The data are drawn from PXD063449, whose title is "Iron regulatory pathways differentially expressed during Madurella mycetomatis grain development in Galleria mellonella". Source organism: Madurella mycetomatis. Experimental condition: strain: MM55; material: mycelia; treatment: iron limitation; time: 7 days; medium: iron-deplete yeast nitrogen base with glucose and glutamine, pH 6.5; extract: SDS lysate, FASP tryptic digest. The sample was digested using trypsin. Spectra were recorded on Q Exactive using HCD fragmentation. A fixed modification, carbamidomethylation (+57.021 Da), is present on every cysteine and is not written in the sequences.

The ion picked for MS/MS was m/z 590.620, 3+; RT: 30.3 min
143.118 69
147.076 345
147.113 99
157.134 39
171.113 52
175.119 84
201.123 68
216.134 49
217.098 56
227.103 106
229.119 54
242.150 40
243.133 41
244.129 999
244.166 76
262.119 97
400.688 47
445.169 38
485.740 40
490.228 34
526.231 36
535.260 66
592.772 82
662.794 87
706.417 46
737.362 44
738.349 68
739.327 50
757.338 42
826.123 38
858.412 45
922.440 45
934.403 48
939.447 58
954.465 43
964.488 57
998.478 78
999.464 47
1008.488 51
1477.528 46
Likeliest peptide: FNDKDHAGLADGTALPQ (0.90)
Modified residues: none; Matched intensity: 60%; Cleavages seen: 7 of 16; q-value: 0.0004; Source protein: ATPase-stabilizing factor 15 kDa protein (MMYC01_200320, A0A175WHF5); Protein positions: 8-24; Taxon: Madurella mycetomatis; Precursor neutral mass: 1768.838 Da; Peptide ends: one end was not made by the enzyme
Peak labels:
y2: 244.129
y1: 147.076
y2-NH3: 227.103
b2: 262.119
b13-H2O²⁺: 662.794
b11²⁺: 592.772
b9: 998.478
internal GL-CO: 143.118
b10²⁺: 535.260
internal GL: 171.113
b6-H2O: 739.327
b6: 757.338
internal AGL: 242.150